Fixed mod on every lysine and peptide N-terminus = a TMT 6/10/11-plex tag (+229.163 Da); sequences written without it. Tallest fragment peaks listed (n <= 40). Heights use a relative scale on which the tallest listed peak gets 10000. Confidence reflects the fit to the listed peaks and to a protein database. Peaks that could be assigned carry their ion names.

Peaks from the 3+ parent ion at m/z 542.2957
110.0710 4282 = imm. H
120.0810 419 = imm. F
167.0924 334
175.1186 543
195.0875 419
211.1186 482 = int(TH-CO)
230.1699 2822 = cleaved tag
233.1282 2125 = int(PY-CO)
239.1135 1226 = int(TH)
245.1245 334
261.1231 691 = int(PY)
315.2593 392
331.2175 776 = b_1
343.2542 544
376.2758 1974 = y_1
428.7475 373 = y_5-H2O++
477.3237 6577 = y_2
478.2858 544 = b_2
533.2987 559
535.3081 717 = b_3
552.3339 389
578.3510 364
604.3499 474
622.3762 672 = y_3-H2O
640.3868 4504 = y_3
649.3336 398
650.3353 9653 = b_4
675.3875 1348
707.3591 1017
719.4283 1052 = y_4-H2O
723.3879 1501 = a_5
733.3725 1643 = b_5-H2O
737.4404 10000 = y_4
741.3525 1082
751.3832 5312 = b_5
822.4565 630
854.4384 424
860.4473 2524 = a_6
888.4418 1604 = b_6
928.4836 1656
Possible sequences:
- TFGDTHPYTK, probability 99%
Modified residues: only the fixed ones; Molecular formula: C69[13C]8H115N15[15N]2O21; Precursor error: -0.6 ppm; Stretches of unproven order: none

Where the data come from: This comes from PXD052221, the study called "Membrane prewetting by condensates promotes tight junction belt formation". Species: Canis lupus familiaris. Sample conditions: strain: MDCK-II. Proteins were digested with trypsin. Spectrometer: Orbitrap Fusion Lumos.